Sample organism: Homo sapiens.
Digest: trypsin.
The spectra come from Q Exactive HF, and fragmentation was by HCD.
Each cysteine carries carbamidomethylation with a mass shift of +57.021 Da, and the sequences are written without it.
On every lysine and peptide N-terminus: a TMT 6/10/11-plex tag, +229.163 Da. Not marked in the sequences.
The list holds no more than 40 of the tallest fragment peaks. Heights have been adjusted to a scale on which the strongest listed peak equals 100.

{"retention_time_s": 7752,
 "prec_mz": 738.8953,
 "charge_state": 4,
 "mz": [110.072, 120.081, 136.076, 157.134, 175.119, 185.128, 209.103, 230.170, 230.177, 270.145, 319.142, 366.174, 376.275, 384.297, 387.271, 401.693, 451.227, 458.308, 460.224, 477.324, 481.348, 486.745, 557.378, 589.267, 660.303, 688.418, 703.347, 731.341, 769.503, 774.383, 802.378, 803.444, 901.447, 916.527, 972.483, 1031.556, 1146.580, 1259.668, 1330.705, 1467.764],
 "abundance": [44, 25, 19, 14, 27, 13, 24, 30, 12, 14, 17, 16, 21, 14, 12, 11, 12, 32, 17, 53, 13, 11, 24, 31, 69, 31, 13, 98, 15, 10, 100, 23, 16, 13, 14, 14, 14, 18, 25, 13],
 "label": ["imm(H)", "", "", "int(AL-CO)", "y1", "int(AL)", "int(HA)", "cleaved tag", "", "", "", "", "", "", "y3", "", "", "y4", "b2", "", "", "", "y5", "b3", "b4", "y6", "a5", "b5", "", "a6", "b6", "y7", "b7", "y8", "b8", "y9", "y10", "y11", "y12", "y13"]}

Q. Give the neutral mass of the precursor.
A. 2951.552 Da. Working: subtract the proton mass 1.00728 from the m/z, then multiply by 4.

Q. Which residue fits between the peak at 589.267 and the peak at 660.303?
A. The peaks are 71.036 apart, matching alanine (A) with residue mass 71.037.

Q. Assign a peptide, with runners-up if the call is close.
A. DDEAAAVALSSLIHALDDLDMVAIVR (prob. 0.99)

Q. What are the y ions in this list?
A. y1, y3, y4, y5, y6, y7, y8, y9, y10, y11, y12 and y13.